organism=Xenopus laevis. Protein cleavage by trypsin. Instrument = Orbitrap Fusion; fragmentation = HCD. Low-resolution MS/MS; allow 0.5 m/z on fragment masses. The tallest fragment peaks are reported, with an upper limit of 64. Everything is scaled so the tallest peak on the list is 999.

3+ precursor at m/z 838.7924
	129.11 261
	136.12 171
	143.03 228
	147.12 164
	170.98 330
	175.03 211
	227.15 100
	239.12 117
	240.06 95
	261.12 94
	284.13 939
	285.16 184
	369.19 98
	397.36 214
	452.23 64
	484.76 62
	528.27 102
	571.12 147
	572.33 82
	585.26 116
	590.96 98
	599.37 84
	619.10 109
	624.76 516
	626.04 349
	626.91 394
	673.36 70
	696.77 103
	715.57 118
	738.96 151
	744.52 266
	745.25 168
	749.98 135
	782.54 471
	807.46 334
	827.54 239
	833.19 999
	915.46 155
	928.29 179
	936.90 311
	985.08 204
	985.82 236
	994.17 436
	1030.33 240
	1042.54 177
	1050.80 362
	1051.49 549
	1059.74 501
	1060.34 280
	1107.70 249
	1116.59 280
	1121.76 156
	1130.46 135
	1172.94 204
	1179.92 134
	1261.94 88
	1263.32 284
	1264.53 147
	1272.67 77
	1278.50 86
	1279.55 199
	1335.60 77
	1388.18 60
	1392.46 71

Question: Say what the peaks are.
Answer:
175.03	y1
715.57	y6
915.46	y8
626.04	y11++
936.90	y16++
624.76	y16+++
994.17	y17++
1059.74	y18++
1172.94	y20++
170.98	b2
284.13	b3
397.36	b4
528.27	b5
985.08	y17-H2O++
1130.46	b10-H2O
143.03	a2
369.19	a4
585.26	y5-NH3 or y15-H2O+++
590.96	y10++ or y15+++
744.52	b7 or y19+++

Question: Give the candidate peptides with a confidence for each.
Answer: GLLLMDTTFRDAHQSLLATRVR
Estimated confidence: almost certain, 99%

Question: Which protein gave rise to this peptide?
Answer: Pyruvate carboxylase (LOC108715122, A0A1L8GCZ4), residues 562 to 583; the same sequence is also encoded elsewhere (other genes: 1).

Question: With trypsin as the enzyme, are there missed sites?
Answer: Missed sites: 2, after R10 and R20.

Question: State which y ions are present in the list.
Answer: y1, y6, y8, y11, y16, y17, y18 and y20.

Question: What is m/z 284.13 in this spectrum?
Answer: The ion observed at m/z 284.13 is b3. It represents the first 3 residues (GLL), charge 1+.